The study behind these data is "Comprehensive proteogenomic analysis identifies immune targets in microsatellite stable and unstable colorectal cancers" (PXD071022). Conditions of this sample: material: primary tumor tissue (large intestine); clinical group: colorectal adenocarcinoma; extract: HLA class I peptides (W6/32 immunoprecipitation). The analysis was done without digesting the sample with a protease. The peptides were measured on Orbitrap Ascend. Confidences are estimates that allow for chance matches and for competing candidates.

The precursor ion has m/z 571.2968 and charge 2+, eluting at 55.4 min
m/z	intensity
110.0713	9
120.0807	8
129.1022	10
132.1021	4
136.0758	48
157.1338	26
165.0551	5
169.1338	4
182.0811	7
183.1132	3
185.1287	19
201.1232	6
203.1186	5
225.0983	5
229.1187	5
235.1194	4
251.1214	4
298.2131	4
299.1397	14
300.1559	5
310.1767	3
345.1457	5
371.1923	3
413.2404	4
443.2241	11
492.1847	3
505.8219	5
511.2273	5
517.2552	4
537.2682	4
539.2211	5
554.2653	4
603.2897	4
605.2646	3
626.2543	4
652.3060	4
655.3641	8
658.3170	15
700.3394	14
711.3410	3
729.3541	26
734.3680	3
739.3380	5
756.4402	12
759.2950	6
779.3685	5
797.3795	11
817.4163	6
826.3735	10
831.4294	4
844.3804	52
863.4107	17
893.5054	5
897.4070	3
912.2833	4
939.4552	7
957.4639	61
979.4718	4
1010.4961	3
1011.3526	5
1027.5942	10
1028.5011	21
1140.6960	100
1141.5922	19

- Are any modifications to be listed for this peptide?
  No, nothing to report.

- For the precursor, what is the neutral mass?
  1140.579 Da [(m/z − 1.00728) × 2].

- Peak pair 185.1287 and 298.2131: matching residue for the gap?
  It works out to 113.0844, which fits leucine or isoleucine (L/I) (residue mass 113.0841).

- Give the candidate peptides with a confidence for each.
  LALDASQHSSL (prob. 0.99)

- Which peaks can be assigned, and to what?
    132.1021 y1
  443.2241 y4
  658.3170 y6
  729.3541 y7
  844.3804 y8
  957.4639 y9
  1028.5011 y10
  185.1287 b2
  298.2131 b3
  413.2404 b4
  1010.4961 b10
  201.1232 y2-18
  711.3410 y7-18
  826.3735 y8-18
  939.4552 y9-18
  157.1338 a2
  1141.5922 prec
  225.0983 internal HS
  229.1187 internal LD
  300.1559 internal ALD
  371.1923 internal ALDA
  110.0713 imm(H)

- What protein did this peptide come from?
  Thioredoxin domain-containing protein 15 (TXNDC15, Q96J42), residues 243 to 253.

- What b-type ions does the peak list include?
  b2, b3, b4 and b10.

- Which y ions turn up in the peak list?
  y1, y4, y6, y7, y8, y9 and y10.

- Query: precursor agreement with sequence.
  The theoretical m/z is 571.2960, which gives an error of +1.4 ppm.